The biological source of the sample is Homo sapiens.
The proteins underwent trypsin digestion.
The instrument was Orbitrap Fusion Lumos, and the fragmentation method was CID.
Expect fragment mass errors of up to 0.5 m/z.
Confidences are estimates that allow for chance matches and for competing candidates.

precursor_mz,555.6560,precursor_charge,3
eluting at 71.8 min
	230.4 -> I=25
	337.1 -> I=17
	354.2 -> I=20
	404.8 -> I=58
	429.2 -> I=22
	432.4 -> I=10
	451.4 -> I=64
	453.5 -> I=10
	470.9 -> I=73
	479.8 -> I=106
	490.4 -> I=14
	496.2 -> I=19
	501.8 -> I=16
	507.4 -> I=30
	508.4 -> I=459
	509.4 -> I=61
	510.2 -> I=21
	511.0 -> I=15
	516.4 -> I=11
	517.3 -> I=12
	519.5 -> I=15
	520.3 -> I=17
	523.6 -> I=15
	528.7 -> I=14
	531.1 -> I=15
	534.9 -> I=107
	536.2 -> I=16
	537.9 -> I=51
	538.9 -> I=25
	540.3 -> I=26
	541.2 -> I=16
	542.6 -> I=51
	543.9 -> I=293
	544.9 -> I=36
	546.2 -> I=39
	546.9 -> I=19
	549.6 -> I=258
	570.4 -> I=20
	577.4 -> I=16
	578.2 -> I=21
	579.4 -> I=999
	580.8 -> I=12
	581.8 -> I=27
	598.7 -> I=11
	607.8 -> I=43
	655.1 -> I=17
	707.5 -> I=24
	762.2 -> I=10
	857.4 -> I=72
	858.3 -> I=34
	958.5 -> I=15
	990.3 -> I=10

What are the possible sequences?
(+304.21)-FYLETQAGK(+304.21)
Confidence in the match: very high

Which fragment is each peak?
y1	451.4
y2	508.4
y3	579.4
y4	707.5
y4++	354.2
y5++	404.8
b4	857.4
b5++	479.8
b6++	543.9
b5-H2O++	470.9
b6-H2O++	534.9
p-H2O+++	549.6
y2 isotope	509.4
b4 isotope	858.3

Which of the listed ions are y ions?
y1, y2, y3, y4 and y5.

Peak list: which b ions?
b4, b5 and b6.

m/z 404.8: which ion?
Ion: y5++. m/z: 404.8. Corresponds to the last 5 residues (TQAGK), charge 2+.